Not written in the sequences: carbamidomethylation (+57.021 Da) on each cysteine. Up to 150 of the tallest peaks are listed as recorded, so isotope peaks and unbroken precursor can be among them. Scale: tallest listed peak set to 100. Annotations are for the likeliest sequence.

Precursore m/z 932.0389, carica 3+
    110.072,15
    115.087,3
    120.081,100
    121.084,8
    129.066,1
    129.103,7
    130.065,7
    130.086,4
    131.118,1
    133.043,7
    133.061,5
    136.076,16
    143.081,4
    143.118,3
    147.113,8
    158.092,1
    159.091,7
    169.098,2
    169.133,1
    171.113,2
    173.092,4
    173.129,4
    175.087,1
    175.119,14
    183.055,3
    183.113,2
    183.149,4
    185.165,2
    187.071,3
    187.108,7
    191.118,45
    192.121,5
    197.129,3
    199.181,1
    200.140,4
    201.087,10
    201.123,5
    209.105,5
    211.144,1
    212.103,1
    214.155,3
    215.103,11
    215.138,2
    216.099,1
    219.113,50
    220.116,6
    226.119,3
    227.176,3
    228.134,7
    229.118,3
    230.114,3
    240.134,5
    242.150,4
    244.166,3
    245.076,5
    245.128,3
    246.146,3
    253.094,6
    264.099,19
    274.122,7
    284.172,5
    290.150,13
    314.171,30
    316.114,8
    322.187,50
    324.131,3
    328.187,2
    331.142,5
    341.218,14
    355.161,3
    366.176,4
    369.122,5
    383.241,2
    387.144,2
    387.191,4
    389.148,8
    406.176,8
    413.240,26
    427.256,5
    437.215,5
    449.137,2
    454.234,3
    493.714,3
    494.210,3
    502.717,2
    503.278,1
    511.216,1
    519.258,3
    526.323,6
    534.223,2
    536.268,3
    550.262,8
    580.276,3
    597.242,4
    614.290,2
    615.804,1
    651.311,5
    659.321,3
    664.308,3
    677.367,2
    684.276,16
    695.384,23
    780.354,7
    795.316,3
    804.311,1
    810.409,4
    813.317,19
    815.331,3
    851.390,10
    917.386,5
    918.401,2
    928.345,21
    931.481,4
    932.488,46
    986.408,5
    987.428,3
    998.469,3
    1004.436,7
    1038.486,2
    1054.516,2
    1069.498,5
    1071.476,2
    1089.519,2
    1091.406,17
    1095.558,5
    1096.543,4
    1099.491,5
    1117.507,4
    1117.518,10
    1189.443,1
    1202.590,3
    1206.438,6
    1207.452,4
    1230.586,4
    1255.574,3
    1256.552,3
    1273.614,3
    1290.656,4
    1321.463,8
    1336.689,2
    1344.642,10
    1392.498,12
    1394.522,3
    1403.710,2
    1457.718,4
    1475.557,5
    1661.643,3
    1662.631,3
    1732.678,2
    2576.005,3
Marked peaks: 120.081 immonium F, 322.187 y(2)+, 219.113 b(2)+, 191.118 a(2)+, 928.345 y(7)+, 813.317 y(6)+, 1091.406 y(8)+, 136.076 immonium Y, 684.276 y(5)+, 110.072 immonium H, 175.119 y(1)+, 290.150 b(3)+, 1392.498 y(11)+, 215.103 int(DV), 201.087 int(AE), 1321.463 y(10)+, 316.114 int(AED), 121.084 immonium F 13C, 187.108 int(DV-CO), 159.091 immonium W, 133.043 immonium C(cam), 1206.438 y(9)+, 253.094 int(DH), 220.116 b(2)+ 13C, 201.123 int(LD-CO), 192.121 a(2)+ 13C, 437.215 y(3)+, 1069.498 b(10)+, 245.076 int(ED), 209.105 int(HA), 597.242 y(4)+, 366.176 int(LDH), 173.092 int(AE-CO), 143.081 int(AA), 324.131 int(DHA), 115.087 int(AA-CO), 229.118 int(LD), 795.316 y(6)-H2O+, 1255.574 b(11)+, 187.071 int(AD), 2576.005 y(21)+, 328.187 int(DVL), 449.137 int(M[Oxidation]ADD), 534.223 b(5)+, 158.092 y(1)-NH3+
Possible sequences:
1. FAAEDVLDHAWM[Oxidation]ADDYDESCDFR	very high
Modified residues: oxidation on M12
Formula: C120H164N30O44S2
Mass error: -0.4 ppm
Bond coverage: 16 of 22
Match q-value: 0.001
Protein's organism: Spodoptera frugiperda
Stretches of unproven order: F1-A2, E4-D5, V6-A10

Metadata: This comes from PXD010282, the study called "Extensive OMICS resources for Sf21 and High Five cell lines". Species listed for the study: Spodoptera frugiperda and Trichoplusia ni. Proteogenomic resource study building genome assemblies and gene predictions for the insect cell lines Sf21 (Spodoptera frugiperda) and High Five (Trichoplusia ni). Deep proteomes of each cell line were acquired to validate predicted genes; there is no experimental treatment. Experimental condition: strain: Sf21; material: cells; extract: tryptic peptides, high pH reversed-phase prefractionated; method: MaxQuant Andromeda peak list, HCD FTMS. Proteolysis was carried out with trypsin. Where isotope peaks gave a fragment's charge, it was converted to its singly charged m/z.